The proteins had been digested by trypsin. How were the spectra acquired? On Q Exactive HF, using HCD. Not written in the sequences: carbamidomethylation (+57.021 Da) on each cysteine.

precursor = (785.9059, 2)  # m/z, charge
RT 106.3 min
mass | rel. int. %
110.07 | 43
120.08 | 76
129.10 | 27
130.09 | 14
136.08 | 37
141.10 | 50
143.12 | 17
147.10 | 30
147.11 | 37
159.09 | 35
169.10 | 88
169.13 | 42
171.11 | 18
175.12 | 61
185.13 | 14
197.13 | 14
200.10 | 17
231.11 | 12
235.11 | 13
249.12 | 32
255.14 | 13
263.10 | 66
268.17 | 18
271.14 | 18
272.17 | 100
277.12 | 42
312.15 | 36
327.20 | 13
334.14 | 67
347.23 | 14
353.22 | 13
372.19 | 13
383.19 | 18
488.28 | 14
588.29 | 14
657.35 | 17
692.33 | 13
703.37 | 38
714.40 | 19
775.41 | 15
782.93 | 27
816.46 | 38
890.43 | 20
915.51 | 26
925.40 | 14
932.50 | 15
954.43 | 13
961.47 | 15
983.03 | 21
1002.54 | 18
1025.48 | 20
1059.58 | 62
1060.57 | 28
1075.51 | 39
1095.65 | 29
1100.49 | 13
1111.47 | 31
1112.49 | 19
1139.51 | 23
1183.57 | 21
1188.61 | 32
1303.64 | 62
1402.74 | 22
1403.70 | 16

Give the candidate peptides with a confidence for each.
APVDEGSVLSQALER
Reliability: 0.99

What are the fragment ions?
a2 141.10 | b2 169.10 | y1 175.12 | b3 268.17 | internal-PVD 312.15 | b4 383.19 | y4 488.28 | y6 703.37 | y7 816.46 | y8 915.51 | y10 1059.58 | y11 1188.61 | y12 1303.64 | y13 1402.74

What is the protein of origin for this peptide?
EF-hand domain-containing protein (CHLRE_06g306750v5, A0A2K3DRE3), residues 8 to 22.

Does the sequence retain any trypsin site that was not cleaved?
The peptide contains none.